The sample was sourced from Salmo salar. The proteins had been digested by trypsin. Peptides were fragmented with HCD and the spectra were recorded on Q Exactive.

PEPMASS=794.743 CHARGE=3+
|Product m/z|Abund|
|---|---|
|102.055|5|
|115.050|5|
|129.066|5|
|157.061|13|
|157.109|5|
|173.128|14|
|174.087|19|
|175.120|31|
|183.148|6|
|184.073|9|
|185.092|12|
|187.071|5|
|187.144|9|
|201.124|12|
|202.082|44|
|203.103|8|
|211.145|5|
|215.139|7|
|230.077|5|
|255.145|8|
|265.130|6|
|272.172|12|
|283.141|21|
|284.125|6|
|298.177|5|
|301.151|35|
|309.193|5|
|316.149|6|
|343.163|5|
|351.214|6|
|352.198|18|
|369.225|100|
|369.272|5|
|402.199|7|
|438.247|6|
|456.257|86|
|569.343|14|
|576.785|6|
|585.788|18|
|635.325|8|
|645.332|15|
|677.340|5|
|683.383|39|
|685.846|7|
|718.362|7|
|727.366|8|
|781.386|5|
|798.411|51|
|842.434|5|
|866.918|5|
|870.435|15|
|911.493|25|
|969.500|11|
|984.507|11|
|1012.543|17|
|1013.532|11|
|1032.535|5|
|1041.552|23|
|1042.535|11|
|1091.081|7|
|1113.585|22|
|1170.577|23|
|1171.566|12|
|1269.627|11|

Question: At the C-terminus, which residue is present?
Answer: R, arginine.

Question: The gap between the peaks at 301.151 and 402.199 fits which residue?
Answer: For a gap of 101.048, the match is threonine (T), with residue mass 101.048.

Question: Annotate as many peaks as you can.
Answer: {"y1 +R": 175.120, "y2 +P": 272.172, "y3 +P": 369.225, "y4 +S": 456.257, "y5 +I": 569.343, "y6 +N": 683.383, "y7 +D": 798.411, "y8 +L": 911.493, "y9 +T": 1012.543, "y10 +T": 1113.585, "y20^2": 1091.081, "b2 +NS": 202.082, "b3 +V": 301.151, "b4 +T": 402.199, "b6 +SR": 645.332, "b9 +PLE": 984.507, "b11 +GE": 1170.577, "b11^2": 585.788, "b12^2 +V": 635.325, "b13^2 +T": 685.846, "y1-H2O": 157.109, "y2-NH3": 255.145, "y3-H2O": 351.214, "y3-NH3": 352.198, "y4-H2O": 438.247, "y7-NH3": 781.386, "y19-H2O^2": 1032.535, "b2-H2O": 184.073, "b3-H2O": 283.141, "b3-NH3": 284.125, "b11-H2O^2": 576.785, "b13-NH3^2": 677.340, "b14-H2O^2": 727.366, "a2": 174.087, "internal VT-CO": 173.128, "internal PL-CO": 183.148, "internal SP": 185.092, "internal EG": 187.071, "internal TL-CO": 187.144, "internal VT": 201.124, "internal TT": 203.103, "internal PL": 211.145, "internal TL": 215.139, "internal DN": 230.077, "internal ISP": 298.177, "internal LDN": 343.163, "immonium E": 102.055}

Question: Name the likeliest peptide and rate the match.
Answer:
* NSVTSRPLEGEVTTLDNISPPR 0.99